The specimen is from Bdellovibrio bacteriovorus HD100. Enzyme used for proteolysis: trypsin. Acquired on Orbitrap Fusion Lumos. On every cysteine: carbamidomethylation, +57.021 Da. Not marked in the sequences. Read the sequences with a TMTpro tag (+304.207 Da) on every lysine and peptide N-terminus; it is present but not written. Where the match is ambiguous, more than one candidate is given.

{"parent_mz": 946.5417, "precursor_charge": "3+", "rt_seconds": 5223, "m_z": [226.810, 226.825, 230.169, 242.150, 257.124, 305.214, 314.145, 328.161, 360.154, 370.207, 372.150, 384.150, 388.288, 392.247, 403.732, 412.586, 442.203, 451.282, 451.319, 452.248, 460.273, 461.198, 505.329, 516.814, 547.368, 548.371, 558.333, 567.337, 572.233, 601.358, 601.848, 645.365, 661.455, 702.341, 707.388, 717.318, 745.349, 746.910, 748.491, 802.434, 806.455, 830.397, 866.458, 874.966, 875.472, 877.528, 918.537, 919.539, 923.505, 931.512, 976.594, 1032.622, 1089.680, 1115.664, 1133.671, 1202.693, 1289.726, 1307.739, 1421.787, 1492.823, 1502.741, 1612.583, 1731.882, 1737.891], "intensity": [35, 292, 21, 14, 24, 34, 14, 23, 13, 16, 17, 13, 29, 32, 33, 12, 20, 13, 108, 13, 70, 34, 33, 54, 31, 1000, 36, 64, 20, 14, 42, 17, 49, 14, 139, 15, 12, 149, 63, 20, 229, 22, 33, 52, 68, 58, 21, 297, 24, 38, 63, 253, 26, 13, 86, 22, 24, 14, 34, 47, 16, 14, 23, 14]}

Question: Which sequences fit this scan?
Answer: SISDVIITSSNAQQIVESIPK
ID confidence: firm

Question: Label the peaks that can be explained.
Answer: 242.150 (internal QI) | 257.124 (internal QQ) | 305.214 (cleaved tag) | 314.145 (internal NAQ) | 328.161 (internal AQQ) | 370.207 (internal QQI) | 392.247 (b1) | 442.203 (internal NAQQ) | 451.319 (y1) | 505.329 (b2) | 548.371 (y2) | 661.455 (y3) | 707.388 (b4) | 748.491 (y4) | 806.455 (b5) | 877.528 (y5) | 919.539 (b6) | 976.594 (y6) | 1032.622 (b7) | 1089.680 (y7) | 1115.664 (b8-H2O) | 1133.671 (b8) | 1202.693 (b9-H2O) | 1289.726 (b10-H2O) | 1307.739 (b10) | 1421.787 (b11) | 1492.823 (b12)

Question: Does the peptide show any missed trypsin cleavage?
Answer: None were missed.

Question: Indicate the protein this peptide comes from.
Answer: Quinolinate synthase (nadA, Q6MH28), residues 120 to 140.